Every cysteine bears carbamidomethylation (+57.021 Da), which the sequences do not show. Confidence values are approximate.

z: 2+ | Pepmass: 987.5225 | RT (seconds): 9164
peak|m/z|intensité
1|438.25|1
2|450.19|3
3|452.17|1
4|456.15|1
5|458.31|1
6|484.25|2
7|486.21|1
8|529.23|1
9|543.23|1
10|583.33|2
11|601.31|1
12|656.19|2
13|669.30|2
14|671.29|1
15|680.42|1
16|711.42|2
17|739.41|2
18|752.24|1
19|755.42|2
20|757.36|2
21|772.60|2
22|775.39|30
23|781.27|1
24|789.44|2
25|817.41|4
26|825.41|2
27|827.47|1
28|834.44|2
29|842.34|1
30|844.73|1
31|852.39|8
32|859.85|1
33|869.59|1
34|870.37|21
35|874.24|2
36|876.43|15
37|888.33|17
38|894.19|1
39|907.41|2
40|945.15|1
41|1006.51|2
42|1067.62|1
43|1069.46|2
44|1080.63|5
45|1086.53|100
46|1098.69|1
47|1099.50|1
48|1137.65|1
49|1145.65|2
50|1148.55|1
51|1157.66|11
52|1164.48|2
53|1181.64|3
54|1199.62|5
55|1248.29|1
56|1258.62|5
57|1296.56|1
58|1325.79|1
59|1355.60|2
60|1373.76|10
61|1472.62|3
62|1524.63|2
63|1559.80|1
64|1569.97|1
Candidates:
#1 VDISSVDTAPITPEVFQR (99%)
Formula: C87H140N22O30
Calculated mass: 1973.0106 Da
Backbone bonds with an ion: 8 of 17
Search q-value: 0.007
Source protein: 60S ribosomal protein L6 (CGC20_11040, A0A3Q8IAA6)
Protein positions: 91-108
Organism: Leishmania donovani
Order not fixed by the main ion series: V1-S5, P10-I11, P13-V15, F16-R18
Explained peaks:
| m/z | ion |
|---|---|
| 450.19 | y3 |
| 775.39 | y6 |
| 789.44 | a8 |
| 817.41 | b8 |
| 870.37 | b9-H2O |
| 876.43 | y7 |
| 888.33 | b9 |
| 1080.63 | b11-H2O |
| 1086.53 | y9 |
| 1157.66 | y10 |
| 1181.64 | b12-H2O |
| 1199.62 | b12 |
| 1258.62 | y11 |
| 1373.76 | y12 |
| 1472.62 | y13 |

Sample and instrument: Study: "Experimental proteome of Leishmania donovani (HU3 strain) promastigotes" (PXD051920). The material is from Leishmania donovani. The sample: strain: HU3; material: promastigote cells; time: mid-logarithmic growth phase; medium: RPMI with 10% fetal bovine serum and hemin. The sample was digested using trypsin. Instrument: LTQ Orbitrap Velos. Fragment masses are of low resolution, good to about 0.5 m/z.